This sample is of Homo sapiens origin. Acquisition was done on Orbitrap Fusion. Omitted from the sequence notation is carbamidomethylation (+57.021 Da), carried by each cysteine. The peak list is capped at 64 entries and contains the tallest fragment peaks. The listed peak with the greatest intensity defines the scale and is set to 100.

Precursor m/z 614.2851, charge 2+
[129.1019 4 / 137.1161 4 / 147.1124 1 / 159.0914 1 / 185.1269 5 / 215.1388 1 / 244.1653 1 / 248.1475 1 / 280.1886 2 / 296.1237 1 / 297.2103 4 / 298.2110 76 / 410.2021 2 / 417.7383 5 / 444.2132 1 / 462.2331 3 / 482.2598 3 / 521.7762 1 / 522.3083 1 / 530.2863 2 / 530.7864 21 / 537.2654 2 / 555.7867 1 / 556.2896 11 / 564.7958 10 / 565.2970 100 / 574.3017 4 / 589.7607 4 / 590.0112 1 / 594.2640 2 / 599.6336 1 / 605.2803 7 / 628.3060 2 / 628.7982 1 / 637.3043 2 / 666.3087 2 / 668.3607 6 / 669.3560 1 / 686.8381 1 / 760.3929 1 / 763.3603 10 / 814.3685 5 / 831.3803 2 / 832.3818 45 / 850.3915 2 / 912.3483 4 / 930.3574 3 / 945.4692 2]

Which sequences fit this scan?
S[Phospho]PER[Label:13C(6)15N(4)]PTGDLR[Label:13C(6)15N(4)] (confidence 99%)

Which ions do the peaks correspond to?
  185.1269 y1
  298.2110 y2
  668.3607 y6
  417.7383 y7(2+)
  482.2598 y8(2+)
  530.7864 y9(2+)
  930.3574 b8
  521.7762 y9-H2O(2+)
  296.1237 b3-H3PO4
  462.2331 b4-H3PO4
  832.3818 b8-H3PO4
  912.3483 b8-H2O
  945.4692 b9-H3PO4
  565.2970 parent-H3PO4(2+)
  605.2803 parent-H2O(2+)
  669.3560 y6 isotope